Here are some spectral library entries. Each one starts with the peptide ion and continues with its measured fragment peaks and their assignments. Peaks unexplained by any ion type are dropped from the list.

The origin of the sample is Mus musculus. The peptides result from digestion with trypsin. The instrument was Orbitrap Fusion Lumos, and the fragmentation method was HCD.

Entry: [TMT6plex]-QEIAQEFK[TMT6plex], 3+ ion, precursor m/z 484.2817
120.081	16	immonium F
200.103	3	internal AQ
230.170	17	tag ion
240.098	2	internal QE-H2O
258.109	2	internal QE
262.176	2	y2++
330.234	5	a1
358.229	24	b1
376.276	44	y1
381.721	4	y4-H2O++
459.277	15	a2
469.261	1	b2-H2O
470.245	1	b2-NH3
487.272	100	b2
523.344	45	y2
572.361	12	a3
600.356	50	b3
634.376	7	y3-H2O
643.398	4	a4
652.387	24	y3
671.393	29	b4
762.434	1	y4-H2O
763.419	13	y4-NH3
771.456	3	a5
780.445	5	y4
799.451	8	b5
851.482	2	y5
928.493	2	b6
Confidence: very high, 99%

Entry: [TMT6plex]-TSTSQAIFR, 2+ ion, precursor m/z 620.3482
120.081	22	immonium F
158.092	10	y1-NH3
175.119	42	y1
230.170	64	tag ion
303.223	9	a1
305.161	21	y2-NH3
322.187	8	y2
331.218	11	b1
403.217	5	y7-NH3++
418.248	11	b2
435.271	4	y3
491.302	7	a3
506.308	7	y4
519.298	14	b3
588.319	9	b4-H2O
606.330	20	b4
611.343	15	parent-H2O++
634.366	7	y5
706.393	12	a5
716.378	8	b5-H2O
721.398	8	y6
734.388	62	b5
777.430	15	a6
787.416	4	b6-H2O
805.424	100	b6
822.446	13	y7
890.514	8	a7
909.478	37	y8
918.508	28	b7
Confidence: very high, 99%

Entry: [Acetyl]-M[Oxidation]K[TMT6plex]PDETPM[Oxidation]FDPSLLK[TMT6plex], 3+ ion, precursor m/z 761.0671
120.081	3	immonium F
157.097	3	internal PS-CO
167.081	4	internal PS-H2O
185.092	7	internal PS
190.053	5	b1
213.087	5	internal PD
230.170	21	tag ion
245.095	20	internal PM[Oxidation]
280.166	4	internal PSL-H2O
295.111	3	internal M[Oxidation]F
298.176	5	internal PSL
342.130	4	internal PDE
376.276	37	y1
392.164	4	internal PM[Oxidation]F
393.768	3	y5++
410.138	5	internal M[Oxidation]FD
455.318	8	internal K[TMT6plex]P
483.313	21	b2-CH4SO
489.360	39	y2
507.191	20	internal PM[Oxidation]FD
519.316	7	a2
534.765	2	b7-H2O++
547.311	29	b2
570.345	4	internal K[TMT6plex]PD
602.444	19	y3
689.476	24	y4
695.392	20	b4-CH4SO
699.387	3	internal K[TMT6plex]PDE
759.391	14	b4
768.519	4	y5-H2O
786.528	100	y5
824.435	19	b5-CH4SO
860.439	3	a5
888.433	19	b5
901.555	13	y6
925.482	20	b6-CH4SO
961.485	7	a6
971.470	8	b6-H2O
989.480	26	b6
1048.624	11	y7
1131.661	2	y8-CH4SO
1228.714	5	y9-CH4SO
1431.665	4	b10-CH4SO
Confidence: very high, 99%

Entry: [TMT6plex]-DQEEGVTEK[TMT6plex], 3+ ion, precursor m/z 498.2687
187.071	4	internal EG
201.123	3	internal VT
203.102	13	internal TE-CO
213.087	3	internal TE-H2O
230.170	25	tag ion
231.097	5	internal TE
240.134	3	internal GVT-H2O
244.157	5	y2-H2O++
258.144	3	internal GVT
345.197	19	b1
359.249	2	y1-NH3
376.276	100	y1
445.261	6	a2
456.229	3	b2-NH3
473.256	29	b2
487.308	11	y2-H2O
505.318	60	y2
574.303	16	a3
585.273	3	b3-NH3
588.356	4	y3-H2O
602.298	52	b3
606.366	84	y3
703.346	15	a4
705.433	3	y4
731.340	37	b4
760.367	6	a5
762.456	7	y5
770.352	6	b5-H2O
788.362	92	b5
859.434	9	a6
887.431	6	b6
Confidence: very high, 99%